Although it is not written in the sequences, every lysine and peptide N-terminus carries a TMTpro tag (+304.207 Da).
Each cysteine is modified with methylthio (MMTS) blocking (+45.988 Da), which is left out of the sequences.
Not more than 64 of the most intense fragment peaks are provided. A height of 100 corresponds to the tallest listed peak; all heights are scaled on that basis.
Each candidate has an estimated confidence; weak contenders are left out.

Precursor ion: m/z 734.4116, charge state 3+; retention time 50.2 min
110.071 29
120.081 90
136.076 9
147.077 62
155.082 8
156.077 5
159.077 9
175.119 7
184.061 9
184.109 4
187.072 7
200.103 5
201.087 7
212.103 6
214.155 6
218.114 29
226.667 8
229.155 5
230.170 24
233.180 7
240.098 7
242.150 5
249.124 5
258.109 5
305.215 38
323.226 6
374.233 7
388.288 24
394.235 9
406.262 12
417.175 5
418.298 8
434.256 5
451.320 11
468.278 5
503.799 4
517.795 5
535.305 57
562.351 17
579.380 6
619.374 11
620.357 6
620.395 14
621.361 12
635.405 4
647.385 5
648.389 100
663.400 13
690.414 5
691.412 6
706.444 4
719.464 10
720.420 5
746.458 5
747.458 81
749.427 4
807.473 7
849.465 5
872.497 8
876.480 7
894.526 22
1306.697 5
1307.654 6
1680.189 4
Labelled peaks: 147.08 = y1+, 218.11 = y2+, 406.26 = b1+, 535.31 = b2+, 648.39 = b3+, 747.46 = b4+, 894.53 = b5+, 807.47 = b9++, 200.10 = y2-H2O+, 201.09 = y2-NH3+, 620.40 = a3+, 719.46 = a4+, 159.08 = int(TG), 187.07 = int(GE), 214.16 = int(QL-CO), 240.10 = int(EQ-H2O), 242.15 = int(QL), 249.12 = int(FT), 258.11 = int(EQ), 562.35 = int(EK), 619.37 = int(GEK), 690.41 = int(KEQ), 720.42 = int(TGEK), 120.08 = immonium F, 305.22 = cleaved tag
Matches: {"TEIVFTGEKEQLAQ": "99%"}
PTMs: only the fixed ones | Chemical formula: C86[13C]14H163N19[15N]4O31 | Mass error: -4.8 ppm | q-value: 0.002 | Organism: Homo sapiens | Order not fixed by the main ion series: T6-K9, E10-L12

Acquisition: Sample organism: Homo sapiens. Sample conditions: strain: LNCaP; material: nuclear lysate. The peptides result from digestion with trypsin. Spectra were acquired by HCD fragmentation; the instrument was Orbitrap Exploris 480.